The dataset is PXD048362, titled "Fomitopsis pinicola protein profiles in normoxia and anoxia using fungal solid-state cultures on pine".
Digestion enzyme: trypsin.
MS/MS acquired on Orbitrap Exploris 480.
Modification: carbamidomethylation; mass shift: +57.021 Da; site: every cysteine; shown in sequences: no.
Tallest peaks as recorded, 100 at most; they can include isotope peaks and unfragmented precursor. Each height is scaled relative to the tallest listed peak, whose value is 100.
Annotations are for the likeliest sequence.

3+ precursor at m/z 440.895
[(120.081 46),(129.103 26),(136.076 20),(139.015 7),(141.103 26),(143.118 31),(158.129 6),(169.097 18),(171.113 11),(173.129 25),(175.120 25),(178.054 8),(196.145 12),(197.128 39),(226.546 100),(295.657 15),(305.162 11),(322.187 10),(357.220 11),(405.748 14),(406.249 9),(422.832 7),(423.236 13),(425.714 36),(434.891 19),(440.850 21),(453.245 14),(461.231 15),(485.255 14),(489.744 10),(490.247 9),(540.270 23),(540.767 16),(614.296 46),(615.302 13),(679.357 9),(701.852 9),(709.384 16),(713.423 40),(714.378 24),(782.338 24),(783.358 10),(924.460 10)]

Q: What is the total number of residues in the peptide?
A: The peptide has 11 residues.

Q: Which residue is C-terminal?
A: R, arginine.

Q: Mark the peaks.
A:
- 175.12: y_1 +R
- 322.19: y_2 +F
- 485.26: y_3 +Y
- 614.30: y_4 +E
- 425.71: y_6^2+ +HV
- 461.23: y_7^2+ +A
- 489.74: y_8^2+ +G
- 540.27: y_9^2+ +T
- 305.16: y_2-NH3
- 453.25: b_5-H2O
- 295.66: b_6-H2O^2+
- 434.89: prec-H2O^3+
- 120.08: F immonium
- 136.08: Y immonium
- 490.25: y_8^2+ isotope
- 540.77: y_9^2+ isotope
- 615.30: y_4 isotope

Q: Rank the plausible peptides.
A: QLTGAHVEYFR
Probability correct: 0.99

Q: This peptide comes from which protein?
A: Phospho-2-dehydro-3-deoxyheptonate aldolase (DAEQUDRAFT_708694, A0A165R3E9, Daedalea quercina), residues 314 to 324; number of other genes with the same peptide: 1.

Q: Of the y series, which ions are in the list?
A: y1, y2, y3, y4, y6, y7, y8 and y9.